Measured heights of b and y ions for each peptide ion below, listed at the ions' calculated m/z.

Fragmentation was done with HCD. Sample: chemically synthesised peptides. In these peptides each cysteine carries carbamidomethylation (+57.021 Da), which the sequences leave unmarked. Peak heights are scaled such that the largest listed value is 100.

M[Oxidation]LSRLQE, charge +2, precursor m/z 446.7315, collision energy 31
148.060 21 y1
252.634 3 b4^2
261.127 10 b2
276.119 4 y2
309.176 1 b5^2
348.159 1 b3
373.205 3 b6^2
389.203 1 y3
504.260 9 b4
545.304 10 y4
617.344 9 b5
632.336 100 y5
745.420 32 y6

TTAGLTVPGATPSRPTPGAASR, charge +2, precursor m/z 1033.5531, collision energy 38
175.119 72 y1
203.103 19 b2
331.161 43 b4
444.245 26 b5
545.293 21 b6
548.797 28 y11^2
558.299 31 y6
711.876 65 y15^2
756.400 100 y8
896.987 19 y19^2
1422.745 62 y15
1605.859 26 b17

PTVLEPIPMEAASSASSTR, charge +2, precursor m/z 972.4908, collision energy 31
175.119 6 y1
199.108 22 b2
298.176 47 b3
411.260 31 b4
540.303 47 b5
597.775 13 y12^2
637.356 13 b6
695.332 6 y7
750.440 12 b7
837.406 6 y9
1194.542 82 y12
1404.679 100 y14
1533.721 13 y15

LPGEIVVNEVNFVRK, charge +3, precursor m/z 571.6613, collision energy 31
147.113 40 y1
211.144 38 b2
268.166 16 b3
303.214 9 y2
381.735 14 y6^2
397.208 20 b4
549.351 18 y4
552.812 21 y9^2
602.346 19 y10^2
609.361 24 b6
658.888 38 y11^2
663.394 89 y5
723.409 17 y12^2
751.920 100 y13^2
762.462 16 y6
800.446 85 y14^2
891.505 20 y7
951.515 15 b9
1005.548 18 y8
1104.616 17 y9

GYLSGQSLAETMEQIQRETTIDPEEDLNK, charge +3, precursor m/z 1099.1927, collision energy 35
147.113 15 y1
221.092 58 b2
261.156 52 y2
334.176 17 b3
374.240 26 y3
421.208 7 b4
489.267 23 y4
618.309 16 y5
747.352 6 y6
844.405 100 y7
844.410 100 y14^2
959.432 11 y8
1072.516 4 y9
1245.587 4 y21^2
1274.611 4 y11
1345.645 6 y23^2

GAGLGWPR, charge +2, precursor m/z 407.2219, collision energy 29
129.066 15 b2
175.119 6 y1
186.087 16 b3
258.140 1 y4^2
272.172 18 y2
299.171 2 b4
314.682 2 y5^2
356.193 1 b5
458.251 11 y3
515.273 100 y4
542.272 1 b6
628.357 9 y5
685.378 46 y6

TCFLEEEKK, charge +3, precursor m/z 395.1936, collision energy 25
138.108 5 y2^2
147.113 13 y1
202.629 5 y3^2
262.086 43 b2
267.150 4 y4^2
275.208 25 y2
331.671 5 y5^2
388.213 29 y6^2
404.250 13 y3
409.154 28 b3
461.748 100 y7^2
519.234 1 b8^2
522.238 10 b4
533.293 29 y4
541.763 79 y8^2
651.281 2 b5
662.336 69 y5
775.420 40 y6
780.323 1 b6
909.366 1 b7
922.488 4 y7

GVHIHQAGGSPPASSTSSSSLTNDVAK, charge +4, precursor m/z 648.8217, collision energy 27
147.113 3 y1
157.097 1 b2
218.150 5 y2
294.156 2 b3
317.218 3 y3
336.682 3 b6^2
347.846 3 b11^3
372.201 5 b7^2
380.197 4 b12^3
380.714 1 y7^2
400.712 3 b8^2
403.876 3 b13^3
407.240 1 b4
424.230 2 y8^2
429.222 1 b9^2
432.245 1 y4
432.886 8 b14^3
461.897 1 b15^3
467.746 1 y9^2
472.738 13 b10^2
495.580 1 b16^3
511.262 1 y10^2
521.265 7 b11^2
544.299 3 b5
546.288 8 y5
554.778 1 y11^2
569.791 5 b12^2
605.302 22 y12^2
605.310 22 b13^2
647.336 30 y6
648.818 100 y13^2
648.826 100 b14^2
672.358 2 b6
692.334 5 y14^2
692.342 5 b15^2
742.866 3 b16^2
743.395 3 b7
760.420 13 y7
786.382 3 b17^2
800.416 1 b8
824.905 1 y17^2
829.898 1 b18^2
847.452 19 y8
857.438 3 b9
916.930 2 b20^2
934.484 19 y9
944.470 12 b10
1021.516 17 y10
1108.548 12 y11
1209.596 2 y12
1209.612 2 b13

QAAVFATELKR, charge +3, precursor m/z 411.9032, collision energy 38
152.111 1 y2^2
175.119 100 y1
200.103 11 b2
208.653 5 y3^2
271.140 9 b3
273.174 3 y4^2
303.214 35 y2
323.698 32 y5^2
359.216 20 y6^2
370.208 4 b4
416.298 82 y3
432.751 15 y7^2
482.285 1 y8^2
517.277 1 b5
545.341 62 y4
646.388 98 y5
717.425 73 y6
864.494 33 y7
963.562 2 y8

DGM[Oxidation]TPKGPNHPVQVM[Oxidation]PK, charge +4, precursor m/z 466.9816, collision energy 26
147.113 55 y1
173.056 15 b2
244.166 23 y2
320.091 9 b3
388.206 8 y10^3
391.201 14 y3
407.728 94 y7^2
449.912 15 y12^3
459.219 8 b13^3
482.262 57 y13^3
490.269 16 y4
515.945 84 y14^3
533.279 13 y9^2
564.957 43 y15^3
581.805 10 y10^2
583.964 100 y16^3
610.316 37 y11^2
618.328 45 y5
674.364 10 y12^2
717.396 13 y6
722.890 14 y13^2
737.859 8 b14^2
814.449 19 y7
914.404 10 b9